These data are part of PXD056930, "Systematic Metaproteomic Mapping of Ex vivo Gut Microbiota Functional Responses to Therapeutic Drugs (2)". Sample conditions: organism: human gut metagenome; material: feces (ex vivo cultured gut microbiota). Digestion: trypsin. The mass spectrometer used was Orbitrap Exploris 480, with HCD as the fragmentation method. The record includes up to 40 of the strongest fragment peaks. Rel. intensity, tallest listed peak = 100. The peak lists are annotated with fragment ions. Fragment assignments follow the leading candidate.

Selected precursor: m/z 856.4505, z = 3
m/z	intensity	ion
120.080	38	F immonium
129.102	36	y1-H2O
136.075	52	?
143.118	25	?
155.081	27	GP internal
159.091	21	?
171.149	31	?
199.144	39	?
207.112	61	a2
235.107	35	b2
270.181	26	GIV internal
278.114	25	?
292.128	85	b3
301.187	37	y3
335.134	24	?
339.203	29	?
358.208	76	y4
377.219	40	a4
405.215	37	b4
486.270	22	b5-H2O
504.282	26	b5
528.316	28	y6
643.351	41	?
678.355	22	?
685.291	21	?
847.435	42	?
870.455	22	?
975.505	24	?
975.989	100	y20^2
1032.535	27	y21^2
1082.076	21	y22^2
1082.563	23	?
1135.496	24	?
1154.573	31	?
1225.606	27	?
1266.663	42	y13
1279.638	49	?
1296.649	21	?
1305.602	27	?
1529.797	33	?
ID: SFGIVIPDSAGEKPDQGEVIAVGPGK
Conf.: 0.90
Mods: none
Error: +0.7 ppm
Cleavages seen: 9 of 25
Cleavage: one end was not made by the enzyme